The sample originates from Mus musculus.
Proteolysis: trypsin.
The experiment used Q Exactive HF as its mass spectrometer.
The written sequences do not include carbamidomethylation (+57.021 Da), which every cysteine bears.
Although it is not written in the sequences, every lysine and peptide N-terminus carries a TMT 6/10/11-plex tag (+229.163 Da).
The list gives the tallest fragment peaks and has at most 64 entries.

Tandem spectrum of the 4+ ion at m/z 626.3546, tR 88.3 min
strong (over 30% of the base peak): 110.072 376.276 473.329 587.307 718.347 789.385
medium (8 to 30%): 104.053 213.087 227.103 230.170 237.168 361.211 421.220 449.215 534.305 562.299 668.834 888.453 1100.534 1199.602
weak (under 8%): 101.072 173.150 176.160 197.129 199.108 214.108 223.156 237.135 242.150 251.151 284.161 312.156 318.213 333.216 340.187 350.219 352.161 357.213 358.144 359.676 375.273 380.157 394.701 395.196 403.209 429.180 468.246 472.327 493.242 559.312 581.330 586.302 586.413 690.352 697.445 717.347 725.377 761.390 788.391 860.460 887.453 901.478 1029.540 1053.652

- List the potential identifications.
  MPEMAVPDVHLPELQLPK - 0.99

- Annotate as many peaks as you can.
  101.07 Q immonium
104.05 M immonium
110.07 H immonium
197.13 internal VP
199.11 internal PE-CO
213.09 internal PD
223.16 internal HL-CO
227.10 internal PE
230.17 intact tag
237.14 internal VH
237.17 y2++
242.15 internal LQ
251.15 internal HL
312.16 internal VPD
333.22 a1+
340.19 internal LPE
350.22 internal VHL
352.16 internal DVH
358.14 internal PEM
361.21 b1+
376.28 y1+
429.18 internal PEMA
449.22 internal PDVH
468.25 internal PELQ
473.33 y2+
559.31 a3+
562.30 internal PDVHL
581.33 internal PELQL
586.41 y3+
587.31 b3+
668.83 b10++
690.35 a4+
697.45 y4-NH3+
718.35 b4+
725.38 b11++
761.39 a5+
789.39 b5+
860.46 a6+
888.45 b6+
1053.65 y7+
1100.53 b8+
1199.60 b9+